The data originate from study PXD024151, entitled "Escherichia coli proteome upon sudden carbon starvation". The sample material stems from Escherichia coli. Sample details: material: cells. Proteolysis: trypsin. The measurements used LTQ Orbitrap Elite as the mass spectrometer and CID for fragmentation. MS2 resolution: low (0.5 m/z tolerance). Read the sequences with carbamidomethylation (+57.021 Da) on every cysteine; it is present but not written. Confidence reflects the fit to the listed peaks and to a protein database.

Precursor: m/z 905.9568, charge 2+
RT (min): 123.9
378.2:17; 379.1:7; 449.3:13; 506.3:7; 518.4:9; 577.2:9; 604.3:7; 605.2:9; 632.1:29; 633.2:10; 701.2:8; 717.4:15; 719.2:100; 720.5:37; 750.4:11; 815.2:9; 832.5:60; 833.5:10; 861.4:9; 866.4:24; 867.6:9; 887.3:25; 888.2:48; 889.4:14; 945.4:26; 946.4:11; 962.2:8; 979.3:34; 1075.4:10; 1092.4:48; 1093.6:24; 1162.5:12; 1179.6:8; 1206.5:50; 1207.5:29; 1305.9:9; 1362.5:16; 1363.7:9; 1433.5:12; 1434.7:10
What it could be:
- DYVAGVNFLLSNQQDK - 99%
Molecular formula: C80H123N21O27 | Precursor mass error: +5.1 ppm | Bonds covered: 8 of 15 | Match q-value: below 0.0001 | Precursor neutral mass: 1809.899 Da | Residues the ladder does not order: D1-V3, L10-S11, N12-K16
What each peak is:
632.1	y5+
832.5	y7+
945.4	y8+
1092.4	y9+
1206.5	y10+
1362.5	y12+
1433.5	y13+
717.4	y13++
378.2	b3+
449.3	b4+
506.3	b5+
605.2	b6+
866.4	b8+
979.3	b9+
1179.6	b11+
815.2	y7-NH3+
962.2	b9-NH3+
1162.5	b11-NH3+
577.2	a6+
719.2	y6+ or b7+
1075.4	b10-NH3+ or y9-NH3+
633.2	y5+ 13C
833.5	y7+ 13C
867.6	b8+ 13C
946.4	y8+ 13C
1093.6	y9+ 13C
1207.5	y10+ 13C
1363.7	y12+ 13C